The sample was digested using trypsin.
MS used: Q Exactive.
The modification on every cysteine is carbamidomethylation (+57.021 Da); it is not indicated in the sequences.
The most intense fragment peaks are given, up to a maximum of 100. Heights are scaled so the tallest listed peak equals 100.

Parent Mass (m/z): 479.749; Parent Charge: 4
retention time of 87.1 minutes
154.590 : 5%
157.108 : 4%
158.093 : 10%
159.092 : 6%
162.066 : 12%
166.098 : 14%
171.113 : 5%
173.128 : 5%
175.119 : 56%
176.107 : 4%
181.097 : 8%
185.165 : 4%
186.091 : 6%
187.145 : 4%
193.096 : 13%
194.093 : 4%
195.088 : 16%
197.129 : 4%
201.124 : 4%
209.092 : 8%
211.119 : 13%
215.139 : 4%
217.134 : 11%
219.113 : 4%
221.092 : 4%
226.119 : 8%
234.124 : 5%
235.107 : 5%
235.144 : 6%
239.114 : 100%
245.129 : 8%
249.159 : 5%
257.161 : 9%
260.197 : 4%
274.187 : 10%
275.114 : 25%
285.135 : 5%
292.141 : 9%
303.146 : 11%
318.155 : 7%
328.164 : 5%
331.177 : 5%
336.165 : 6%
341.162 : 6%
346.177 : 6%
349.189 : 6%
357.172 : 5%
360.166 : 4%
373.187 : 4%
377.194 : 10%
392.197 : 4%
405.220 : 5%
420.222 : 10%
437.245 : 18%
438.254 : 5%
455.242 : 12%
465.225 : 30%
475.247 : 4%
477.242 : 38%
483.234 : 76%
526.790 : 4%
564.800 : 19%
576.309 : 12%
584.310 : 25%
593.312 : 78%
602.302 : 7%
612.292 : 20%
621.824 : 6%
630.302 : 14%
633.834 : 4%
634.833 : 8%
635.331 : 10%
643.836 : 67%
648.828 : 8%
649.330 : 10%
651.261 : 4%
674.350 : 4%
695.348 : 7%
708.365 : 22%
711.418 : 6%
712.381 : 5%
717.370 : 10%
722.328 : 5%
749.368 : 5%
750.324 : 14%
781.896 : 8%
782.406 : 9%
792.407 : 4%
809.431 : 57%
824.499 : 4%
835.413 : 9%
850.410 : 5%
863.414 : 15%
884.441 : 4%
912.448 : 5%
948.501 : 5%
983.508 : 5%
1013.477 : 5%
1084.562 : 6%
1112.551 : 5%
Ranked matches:
#1 HTPFFTGYRPQFYVR | 0.99
Modifications: none
Molecular formula: C93H126N24O21
Calculated monoisotopic mass: 1914.9529 Da
Cleavages seen: 11 of 14
Source protein: Elongation factor Tu, apicoplast (tufA, D2WLI9)
Location: 239-253
Measured neutral mass: 1914.967 Da
Fragment assignments: {"y(1)-H2O": 157.11, "y(1)-NH3": 158.09, "y(1)": 175.12, "internal GY-CO": 193.10, "a(2)": 211.12, "internal PF-CO": 217.13, "internal GY": 221.09, "internal PQ": 226.12, "b(2)": 239.11, "internal PF": 245.13, "y(2)-NH3": 257.16, "y(2)": 274.19, "b(3)-H2O": 318.16, "internal TPF-H2O": 328.16, "b(3)": 336.17, "internal TPF": 346.18, "b(6)-H2O 2+": 357.17, "internal PQF": 373.19, "internal GYR": 377.19, "internal PFF": 392.20, "y(6) 2+": 405.22, "y(3)-NH3": 420.22, "y(3)": 437.25, "a(4)": 455.24, "b(4)-H2O": 465.23, "parent-H2O 4+": 475.25, "b(4)": 483.23, "y(8) 2+": 564.80, "y(9) 2+": 593.31, "b(5)-H2O": 612.29, "b(5)": 630.30, "y(10)-H2O 2+": 634.83, "y(10)-H2O 2+ 13C": 635.33, "y(10) 2+": 643.84, "y(5)-NH3": 695.35, "y(11)-H2O 2+": 708.37, "y(5)": 712.38, "y(11) 2+": 717.37, "y(12)-H2O 2+": 781.90, "y(6)-NH3": 792.41, "y(6)": 809.43, "y(7)-NH3": 948.50}